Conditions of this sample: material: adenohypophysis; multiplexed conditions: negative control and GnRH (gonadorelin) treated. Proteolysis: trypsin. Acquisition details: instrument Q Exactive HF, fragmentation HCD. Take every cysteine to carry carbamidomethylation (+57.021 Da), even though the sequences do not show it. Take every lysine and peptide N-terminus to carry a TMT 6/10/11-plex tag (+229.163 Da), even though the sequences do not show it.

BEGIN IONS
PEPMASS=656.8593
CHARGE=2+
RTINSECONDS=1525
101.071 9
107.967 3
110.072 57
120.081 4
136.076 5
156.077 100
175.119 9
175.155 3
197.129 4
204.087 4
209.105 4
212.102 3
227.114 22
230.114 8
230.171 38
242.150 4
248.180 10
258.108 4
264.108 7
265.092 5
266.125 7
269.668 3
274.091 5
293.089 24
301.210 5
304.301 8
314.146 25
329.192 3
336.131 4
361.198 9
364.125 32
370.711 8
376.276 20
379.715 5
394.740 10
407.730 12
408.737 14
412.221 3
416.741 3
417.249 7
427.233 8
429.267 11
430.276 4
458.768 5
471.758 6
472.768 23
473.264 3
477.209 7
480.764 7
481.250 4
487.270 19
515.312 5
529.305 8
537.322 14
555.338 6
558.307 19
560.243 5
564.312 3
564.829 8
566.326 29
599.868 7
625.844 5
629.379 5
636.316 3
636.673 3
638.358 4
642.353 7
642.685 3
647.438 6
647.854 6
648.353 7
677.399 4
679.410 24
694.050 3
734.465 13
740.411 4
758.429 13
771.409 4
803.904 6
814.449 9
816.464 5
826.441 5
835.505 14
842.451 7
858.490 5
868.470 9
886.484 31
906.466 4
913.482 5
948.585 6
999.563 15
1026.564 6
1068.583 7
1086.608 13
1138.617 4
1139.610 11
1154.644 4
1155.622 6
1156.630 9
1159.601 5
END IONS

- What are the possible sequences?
  AADAVTQISAH [confident]

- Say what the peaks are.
  y(1) (156.077), y(2) (227.114), y(3) (314.146), y(4) (427.233), y(8) (826.441), b(1) (301.210), b(3) (487.270), b(4) (558.307), b(6) (758.429), b(7) (886.484), b(8) (999.563), b(9) (1086.608), y(2)-18 (209.105), b(6)-18 (740.411), b(7)-18 (868.470), b(9)-18 (1068.583), b(10)-18 (1139.610), a(7) (858.490), prec-18^2 (647.854), prec-17^2 (648.353), internal ADA (258.108), imm(Q) (101.071), imm(H) (110.072), whole tag (230.171)

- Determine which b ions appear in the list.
  b1, b3, b4, b6, b7, b8 and b9.